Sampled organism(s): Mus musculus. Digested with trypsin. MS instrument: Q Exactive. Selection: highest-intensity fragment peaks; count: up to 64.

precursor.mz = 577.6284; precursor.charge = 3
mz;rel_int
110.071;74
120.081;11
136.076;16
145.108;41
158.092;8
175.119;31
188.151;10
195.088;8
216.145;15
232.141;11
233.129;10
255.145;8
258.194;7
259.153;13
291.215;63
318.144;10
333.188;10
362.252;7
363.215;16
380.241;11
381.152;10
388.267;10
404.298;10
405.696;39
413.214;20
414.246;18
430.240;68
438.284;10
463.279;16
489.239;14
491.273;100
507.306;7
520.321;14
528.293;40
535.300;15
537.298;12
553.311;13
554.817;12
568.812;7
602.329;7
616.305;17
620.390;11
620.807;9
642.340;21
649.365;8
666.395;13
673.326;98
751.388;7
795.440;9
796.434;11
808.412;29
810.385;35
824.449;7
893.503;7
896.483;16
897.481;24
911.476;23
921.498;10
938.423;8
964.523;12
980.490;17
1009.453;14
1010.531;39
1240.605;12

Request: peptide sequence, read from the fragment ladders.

Charge 3+ and m/z 577.6284 put the neutral mass of the precursor at 1729.863 Da.

The y ladder begins at 19.018 (water plus a proton) and is read from the C-terminus:
y1 175.119: +156.101 = R
y3 333.188: +158.069 = a mass that would fit A + S, or G + T
y4 430.240: +97.052 = P
y ion 616.305: +186.065 = a mass that would fit W, or A + D, or E + G
y ion 673.326: +57.021 = G
y ion 810.385: +137.059 = H
y ion 980.490: +170.105 = a mass that would fit A + V, or G + L/I
y ion 1240.605: +260.115 = a mass that would fit L/I + M(+15.99), or P + Y
Last y ion to MH+: 490.27 = a gap, left open

The b ions, taken from the N-terminus, build up from a proton (1.007):
b1 216.145: +215.138 = A with the terminal +144.10
b2 363.215: +147.070 = F
b3 491.273: +128.058 = Q
b5 751.388: +260.115 = a mass that would fit L/I + M(+15.99), or P + Y
b6 808.412: +57.024 = G
b7 921.498: +113.086 = L/I

Combined: [iTRAQ4plex]-AFQ<gap 260.115>GLHG<gap 186.065>P<gap 158.069>R. These steps give only the mass of each gap. Leu and Ile weigh the same, so both are written L.

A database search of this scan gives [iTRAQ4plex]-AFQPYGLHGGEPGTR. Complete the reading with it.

PY weighs 260.116, for the gap of 260.115.
GE weighs 186.064, for the gap of 186.065.
GT weighs 158.069, for the gap of 158.069.
Total: 1729.866 Da calculated, 1729.863 Da from the precursor.

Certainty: high
Fragment matches:
175.119: y1
333.188: y3
430.240: y4
616.305: y6
673.326: y7
810.385: y8
405.696: y8^2+
980.490: y10
1240.605: y12
620.807: y12^2+
216.145: b1
363.215: b2
491.273: b3
751.388: b5
808.412: b6
921.498: b7
158.092: y1-NH3
413.214: y4-NH3
188.151: a1
463.279: a3
893.503: a7
195.088: int HG
318.144: int PYG
381.152: int HGGE
110.071: imm H
120.081: imm F
136.076: imm Y
145.108: intact tag